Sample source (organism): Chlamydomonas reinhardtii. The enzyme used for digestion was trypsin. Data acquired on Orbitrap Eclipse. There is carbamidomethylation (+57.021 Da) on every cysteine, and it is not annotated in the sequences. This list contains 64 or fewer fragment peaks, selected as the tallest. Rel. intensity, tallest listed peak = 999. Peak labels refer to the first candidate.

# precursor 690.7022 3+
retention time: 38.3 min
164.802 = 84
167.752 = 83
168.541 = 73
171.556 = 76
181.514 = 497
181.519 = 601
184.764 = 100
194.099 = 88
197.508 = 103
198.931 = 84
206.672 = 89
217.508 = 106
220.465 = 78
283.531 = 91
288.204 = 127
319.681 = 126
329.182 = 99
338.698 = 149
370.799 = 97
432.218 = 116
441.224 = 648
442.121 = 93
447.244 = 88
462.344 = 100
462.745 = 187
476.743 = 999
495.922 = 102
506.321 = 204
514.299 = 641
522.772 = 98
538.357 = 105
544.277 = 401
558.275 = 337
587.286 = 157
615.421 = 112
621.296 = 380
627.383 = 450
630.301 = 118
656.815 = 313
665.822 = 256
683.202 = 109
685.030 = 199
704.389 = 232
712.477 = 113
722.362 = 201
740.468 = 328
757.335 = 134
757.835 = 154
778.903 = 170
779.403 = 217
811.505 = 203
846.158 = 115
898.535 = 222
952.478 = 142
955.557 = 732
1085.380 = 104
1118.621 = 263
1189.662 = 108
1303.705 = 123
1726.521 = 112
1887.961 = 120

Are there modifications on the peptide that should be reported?
No, there is none to report.

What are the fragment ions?
288.204 is y2, 329.182 is internal GSAL, 432.218 is b7-H2O^2+, 441.224 is b7^2+, 476.743 is b8^2+, 506.321 is b4, 514.299 is y4, 558.275 is b9^2+, 621.296 is b11-H2O^2+, 627.383 is y5, 630.301 is b11^2+, 656.815 is b12-H2O^2+, 665.822 is b12^2+, 685.030 is parent-NH3^3+, 722.362 is b13^2+, 740.468 is y6, 778.903 is b14^2+, 779.403 is b14^2+ isotope, 811.505 is y7, 898.535 is y8, 952.478 is b8, 955.557 is y9, 1118.621 is y10, 1189.662 is y11, 1303.705 is y12

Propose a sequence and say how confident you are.
RVLHCTNAYGSALLPELR [99%]

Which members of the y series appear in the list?
y2, y4, y5, y6, y7, y8, y9, y10, y11 and y12.

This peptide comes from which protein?
FAD dependent oxidoreductase domain-containing protein (CHLRE_06g310950v5, A0A2K3DRP2), residues 350 to 367.

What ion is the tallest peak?
The ion at m/z 476.743 is b8^2+, corresponding to the first 8 residues (RVLHCTNA), charge 2+.

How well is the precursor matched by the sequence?
We calculate m/z 690.7020, so the error is +0.4 ppm.